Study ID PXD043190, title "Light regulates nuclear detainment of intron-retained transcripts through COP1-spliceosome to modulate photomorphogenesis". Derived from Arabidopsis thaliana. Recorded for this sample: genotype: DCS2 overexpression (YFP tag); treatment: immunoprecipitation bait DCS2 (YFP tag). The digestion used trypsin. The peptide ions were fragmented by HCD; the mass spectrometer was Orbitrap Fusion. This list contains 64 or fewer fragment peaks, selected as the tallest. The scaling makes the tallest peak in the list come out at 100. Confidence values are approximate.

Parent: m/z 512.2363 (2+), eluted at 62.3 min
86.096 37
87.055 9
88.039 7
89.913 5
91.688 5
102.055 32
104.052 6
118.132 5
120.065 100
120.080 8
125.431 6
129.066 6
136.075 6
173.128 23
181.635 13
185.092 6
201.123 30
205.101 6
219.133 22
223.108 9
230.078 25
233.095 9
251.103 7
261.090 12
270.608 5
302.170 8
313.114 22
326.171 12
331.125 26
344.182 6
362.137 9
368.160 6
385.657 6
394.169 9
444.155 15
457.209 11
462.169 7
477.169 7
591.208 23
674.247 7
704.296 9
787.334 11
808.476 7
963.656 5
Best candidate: NDTMELTVT [0.99]
Molecular formula: C41H70N10O18S | Calculated monoisotopic mass: 1022.4590 Da | Precursor error: -1.0 ppm | Bonds covered: 7 of 8
Fragment assignments:
86.096 37 immonium L/I
87.055 9 a1
88.039 7 immonium D
89.913 5 unassigned
91.688 5 unassigned
102.055 32 y1-H2O
104.052 6 immonium M
118.132 5 unassigned
120.065 100 y1
120.080 8 unassigned
125.431 6 unassigned
129.066 6 unassigned
136.075 6 unassigned
173.128 23 unassigned
181.635 13 unassigned
185.092 6 unassigned
201.123 30 y2-H2O
205.101 6 internal-TM-CO
219.133 22 y2
223.108 9 unassigned
230.078 25 b2
233.095 9 internal-TM
251.103 7 unassigned
261.090 12 internal-ME
270.608 5 unassigned
302.170 8 y3-H2O
313.114 22 b3-H2O
326.171 12 internal-ELT-H2O
331.125 26 b3
344.182 6 internal-ELT
362.137 9 internal-TME
368.160 6 unassigned
385.657 6 unassigned
394.169 9 unassigned
444.155 15 b4-H2O
457.209 11 unassigned
462.169 7 b4
477.169 7 internal-DTME
591.208 23 b5
674.247 7 unassigned
704.296 9 b6
787.334 11 b7-H2O
808.476 7 unassigned
963.656 5 unassigned